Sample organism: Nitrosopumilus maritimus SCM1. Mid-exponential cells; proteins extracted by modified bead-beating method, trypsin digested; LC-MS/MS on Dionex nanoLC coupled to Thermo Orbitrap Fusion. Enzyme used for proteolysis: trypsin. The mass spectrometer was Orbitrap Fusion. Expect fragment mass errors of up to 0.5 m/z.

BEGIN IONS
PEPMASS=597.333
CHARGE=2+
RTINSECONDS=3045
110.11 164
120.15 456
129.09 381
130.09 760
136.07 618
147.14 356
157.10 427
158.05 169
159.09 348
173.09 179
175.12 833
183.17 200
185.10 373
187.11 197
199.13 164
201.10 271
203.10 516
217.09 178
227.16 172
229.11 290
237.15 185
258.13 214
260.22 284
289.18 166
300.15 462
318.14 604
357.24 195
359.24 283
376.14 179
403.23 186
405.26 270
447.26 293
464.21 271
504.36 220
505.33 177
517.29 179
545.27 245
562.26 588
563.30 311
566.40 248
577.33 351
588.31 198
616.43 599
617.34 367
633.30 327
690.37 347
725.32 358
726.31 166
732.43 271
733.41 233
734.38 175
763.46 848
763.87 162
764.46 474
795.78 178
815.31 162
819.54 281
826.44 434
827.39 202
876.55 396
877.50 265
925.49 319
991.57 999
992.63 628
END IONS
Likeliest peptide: TTDLFAWVLK, 99%
PTMs: none
Chemical formula: C58H88N12O15
From protein: PBS lyase HEAT domain protein repeat-containing protein (Nmar_0462, A9A172)
Organism: Nitrosopumilus maritimus
Measured neutral mass: 1192.651 Da
Stretches of unproven order: none
Peak identities: 120.15 -> immonium F, 129.09 -> y1-H2O, 147.14 -> y1, 159.09 -> immonium W, 175.12 -> a2, 185.10 -> b2-H2O, 203.10 -> b2, 260.22 -> y2, 300.15 -> b3-H2O, 318.14 -> b3, 359.24 -> y3, 403.23 -> a4, 545.27 -> y4, 588.31 -> prec-H2O++, 616.43 -> y5, 763.46 -> y6, 876.55 -> y7, 877.50 -> y7 M+1, 991.57 -> y8, 992.63 -> y8 M+1